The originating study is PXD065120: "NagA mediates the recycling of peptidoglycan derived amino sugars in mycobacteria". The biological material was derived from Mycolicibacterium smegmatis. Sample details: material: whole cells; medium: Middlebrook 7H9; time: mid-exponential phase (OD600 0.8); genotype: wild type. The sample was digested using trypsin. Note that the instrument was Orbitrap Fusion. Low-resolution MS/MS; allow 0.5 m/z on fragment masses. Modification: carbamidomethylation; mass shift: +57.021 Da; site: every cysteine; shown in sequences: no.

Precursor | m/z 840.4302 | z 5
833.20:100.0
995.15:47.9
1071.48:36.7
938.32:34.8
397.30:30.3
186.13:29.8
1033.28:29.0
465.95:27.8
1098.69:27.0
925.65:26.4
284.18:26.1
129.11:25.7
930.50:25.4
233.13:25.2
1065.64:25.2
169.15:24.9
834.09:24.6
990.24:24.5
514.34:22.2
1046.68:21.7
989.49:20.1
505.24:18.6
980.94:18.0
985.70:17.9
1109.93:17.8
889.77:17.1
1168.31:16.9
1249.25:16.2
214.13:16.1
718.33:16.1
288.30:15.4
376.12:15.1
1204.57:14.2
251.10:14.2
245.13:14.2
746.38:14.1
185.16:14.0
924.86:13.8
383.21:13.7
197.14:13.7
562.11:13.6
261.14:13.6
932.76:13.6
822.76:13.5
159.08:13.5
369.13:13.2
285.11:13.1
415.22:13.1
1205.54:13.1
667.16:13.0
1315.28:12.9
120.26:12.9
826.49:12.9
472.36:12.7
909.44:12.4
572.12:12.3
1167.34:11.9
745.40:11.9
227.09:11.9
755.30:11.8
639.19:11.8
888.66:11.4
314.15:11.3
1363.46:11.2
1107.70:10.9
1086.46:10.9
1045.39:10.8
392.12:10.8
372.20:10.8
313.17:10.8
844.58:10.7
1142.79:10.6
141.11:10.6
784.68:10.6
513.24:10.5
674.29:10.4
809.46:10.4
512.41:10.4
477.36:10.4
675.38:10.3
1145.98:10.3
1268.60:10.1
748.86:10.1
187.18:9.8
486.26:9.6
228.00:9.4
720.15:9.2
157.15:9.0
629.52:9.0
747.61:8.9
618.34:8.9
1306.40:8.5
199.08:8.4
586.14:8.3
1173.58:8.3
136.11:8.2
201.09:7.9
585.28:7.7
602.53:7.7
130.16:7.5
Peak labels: 284.18: y2 +HK; 397.30: y3 +L; 512.41: y4 +D; 1249.25: y21^2; 1363.46: y23^2 +DL; 938.32: y24^3 +S; 995.15: y26^3 +GL; 1071.48: y28^3 +NN[+0.9840]; 261.14: b2 +LF; 376.12: b3 +D; 505.24: b4 +E; 618.34: b5 +L; 129.11: y1-H2O; 233.13: a2; 833.20: y21^3 or y14^2; 120.26: imm(F); 136.11: imm(Y)
Call: LFDELGVNVNN[+0.9840]GLSDLYDKIEALPASQREEIIEDLHK, likely; else LFDELGVNVN[+0.9840]NGLSDLYDKIEALPASQREEIIEDLHK, unlikely
Protein: Isocitrate dehydrogenase [NADP] (MSMEG_1654, A0QSZ3); Protein positions: 287-323; Taxon: Mycolicibacterium smegmatis